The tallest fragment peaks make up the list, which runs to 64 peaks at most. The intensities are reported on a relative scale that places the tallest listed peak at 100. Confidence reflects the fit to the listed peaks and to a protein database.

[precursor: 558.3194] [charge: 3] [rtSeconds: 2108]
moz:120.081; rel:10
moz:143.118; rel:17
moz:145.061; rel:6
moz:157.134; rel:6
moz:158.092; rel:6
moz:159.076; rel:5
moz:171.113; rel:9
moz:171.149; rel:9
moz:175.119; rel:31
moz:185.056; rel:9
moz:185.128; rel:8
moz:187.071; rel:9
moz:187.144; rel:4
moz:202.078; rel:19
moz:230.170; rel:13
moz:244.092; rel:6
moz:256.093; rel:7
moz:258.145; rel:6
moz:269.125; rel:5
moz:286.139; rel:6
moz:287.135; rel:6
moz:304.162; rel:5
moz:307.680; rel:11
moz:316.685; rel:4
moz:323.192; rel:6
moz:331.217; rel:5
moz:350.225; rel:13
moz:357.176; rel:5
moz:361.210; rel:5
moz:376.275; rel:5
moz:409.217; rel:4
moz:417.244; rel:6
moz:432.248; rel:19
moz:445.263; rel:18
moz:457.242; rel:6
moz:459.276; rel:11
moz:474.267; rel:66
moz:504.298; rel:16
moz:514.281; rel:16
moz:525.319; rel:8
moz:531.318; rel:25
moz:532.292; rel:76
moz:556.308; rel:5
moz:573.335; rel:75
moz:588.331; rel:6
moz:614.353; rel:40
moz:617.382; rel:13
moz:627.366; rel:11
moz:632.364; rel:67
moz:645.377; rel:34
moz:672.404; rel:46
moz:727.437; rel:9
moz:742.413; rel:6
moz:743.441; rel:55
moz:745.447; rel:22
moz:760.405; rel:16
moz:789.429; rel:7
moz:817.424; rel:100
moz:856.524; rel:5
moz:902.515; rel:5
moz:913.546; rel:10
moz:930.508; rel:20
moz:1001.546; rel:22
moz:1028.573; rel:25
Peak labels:
175.119: y1+
304.162: y2+
417.244: y3+
474.267: y4+
573.335: y5+
672.404: y6+
743.441: y7+
856.524: y8+
913.546: y9+
1028.573: y10+
331.217: b1+
445.263: b2+
532.292: b3+
645.377: b4+
760.405: b5+
817.424: b6+
930.508: b7+
1001.546: b8+
158.092: y1-NH3+
287.135: y2-NH3+
457.242: y4-NH3+
556.308: y5-NH3+
514.281: b3-H2O+
627.366: b4-H2O+
504.298: a3+
617.382: a4+
789.429: a6+
902.515: a7+
143.118: int GL-CO
157.134: int LA-CO
171.113: int GL
185.128: int LA
286.139: int IN(+0.98)G
357.176: int N(+0.98)GLA
230.170: intact tag
Call: (+229.16)-TNSIN(+0.98)GLAVVGLER, probability 99%
Modifications: a TMT 6/10/11-plex tag on the N-terminus and deamidation on N5 | Monoisotopic mass: 1671.9358 Da | Intensity explained: 68% | Cleavages seen: 13 of 13

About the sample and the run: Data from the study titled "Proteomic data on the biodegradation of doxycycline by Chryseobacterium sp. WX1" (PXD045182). Organism(s): Chryseobacterium sp. P567. Recorded for this sample: strain: WX1; material: cells; time: 24 h; medium: doxycycline degradation medium. The sample was digested using trypsin. Mass spectrometer: Orbitrap Exploris 480. Fragmentation method: HCD.